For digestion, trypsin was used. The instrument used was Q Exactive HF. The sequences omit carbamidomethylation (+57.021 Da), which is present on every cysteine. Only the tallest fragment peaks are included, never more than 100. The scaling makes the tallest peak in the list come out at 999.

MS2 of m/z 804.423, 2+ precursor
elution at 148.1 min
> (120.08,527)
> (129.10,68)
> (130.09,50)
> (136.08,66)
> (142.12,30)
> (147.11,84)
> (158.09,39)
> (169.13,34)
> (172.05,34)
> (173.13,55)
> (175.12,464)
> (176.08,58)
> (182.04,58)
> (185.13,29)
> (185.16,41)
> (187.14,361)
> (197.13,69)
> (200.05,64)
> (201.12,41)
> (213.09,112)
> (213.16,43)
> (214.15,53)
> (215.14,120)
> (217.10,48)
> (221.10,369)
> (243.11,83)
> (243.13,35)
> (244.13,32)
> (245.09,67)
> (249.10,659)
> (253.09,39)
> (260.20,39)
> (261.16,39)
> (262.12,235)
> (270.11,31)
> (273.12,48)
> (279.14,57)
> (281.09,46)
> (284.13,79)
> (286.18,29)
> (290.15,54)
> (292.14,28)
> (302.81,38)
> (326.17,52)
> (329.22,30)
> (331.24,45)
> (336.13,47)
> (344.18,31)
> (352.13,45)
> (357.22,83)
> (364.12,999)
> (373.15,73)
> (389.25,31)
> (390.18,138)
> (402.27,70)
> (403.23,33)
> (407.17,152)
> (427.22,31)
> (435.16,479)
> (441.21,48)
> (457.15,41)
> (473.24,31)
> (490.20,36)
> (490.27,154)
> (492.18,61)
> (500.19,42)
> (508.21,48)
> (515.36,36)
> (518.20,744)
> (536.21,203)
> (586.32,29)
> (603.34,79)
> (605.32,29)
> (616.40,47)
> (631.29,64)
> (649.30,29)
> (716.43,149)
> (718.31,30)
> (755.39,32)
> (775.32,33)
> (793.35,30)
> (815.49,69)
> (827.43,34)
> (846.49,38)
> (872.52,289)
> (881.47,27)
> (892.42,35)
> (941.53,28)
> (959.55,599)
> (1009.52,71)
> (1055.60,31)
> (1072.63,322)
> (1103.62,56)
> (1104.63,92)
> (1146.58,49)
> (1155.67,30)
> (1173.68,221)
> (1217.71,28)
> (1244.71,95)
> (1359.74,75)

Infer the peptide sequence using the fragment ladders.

Taking the precursor at m/z 804.423 with its charge of 2+, we get a neutral mass of 1606.831 Da.

y ions, from the C-terminus, starting at water plus a proton (19.018):
y1 175.12: +156.10 = R
y2 290.15: +115.03 = D
y3 403.23: +113.08 = L/I
y4 490.27: +87.04 = S
y5 603.34: +113.07 = L/I
y6 716.43: +113.09 = L/I
y7 815.49: +99.06 = V
y8 872.52: +57.03 = G
y9 959.55: +87.03 = S
y10 1072.63: +113.08 = L/I
y11 1173.68: +101.05 = T
y12 1244.71: +71.03 = A
y13 1359.74: +115.03 = D
The gap from the last y ion to the whole peptide (MH+) is 248.10, which corresponds to tentatively F + T, or M(+15.99) + T, order unknown

b-ion series, N-terminus onward, starting at 1.007 (a proton):
b2 249.10: +248.09 = tentatively M(+15.99) + T, order unknown
b3 364.12: +115.02 = D
b4 435.16: +71.04 = A
b5 536.21: +101.05 = T
b6 649.30: +113.09 = L/I
b8 793.35: +144.05 = tentatively G + S, order unknown
b9 892.42: +99.07 = V

Combined: [248.09 Da]DATLSGVLLSLDR. These steps give only the mass of each gap. Any L could be I.

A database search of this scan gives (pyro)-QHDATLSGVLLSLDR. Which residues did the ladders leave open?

- (pyro)-QH: calculated 248.091, observed 248.09
Its calculated mass is 1606.831 Da, and the precursor gives 1606.831.

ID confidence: confident, 99%
Fragment assignments: y1 = 175.12, y2 = 290.15, y3 = 403.23, y4 = 490.27, y5 = 603.34, y6 = 716.43, y7 = 815.49, y8 = 872.52, y9 = 959.55, y10 = 1072.63, y11 = 1173.68, y12 = 1244.71, y13 = 1359.74, b2 = 249.10, b3 = 364.12, b4 = 435.16, b5 = 536.21, b6 = 649.30, b8 = 793.35, b9 = 892.42, y1-NH3 = 158.09, y2-NH3 = 273.12, y4-NH3 = 473.24, y5-NH3 = 586.32, y9-H2O = 941.53, y10-NH3 = 1055.60, y11-H2O = 1155.67, b5-H2O = 518.20, b6-H2O = 631.29, b7-H2O = 718.31, a2 = 221.10, a3 = 336.13, a4 = 407.17, a5 = 508.21, int. LS-CO = 173.13, int. VL-CO = 185.16, int. TL-CO = 187.14, int. TL-H2O = 197.13, int. LS = 201.12, int. VL = 213.16, int. TL = 215.14, int. SGV = 244.13, int. HD = 253.09, int. ATL = 286.18
Likely co-fragmented peptide: FNQIGSLTETLAAIK [z=2] - y1 = 147.11, y2 = 260.20, b2 = 262.12, y3 = 331.24, b3 = 390.18, y4 = 402.27, y6 = 616.40, y8 = 846.49, y11 = 1103.62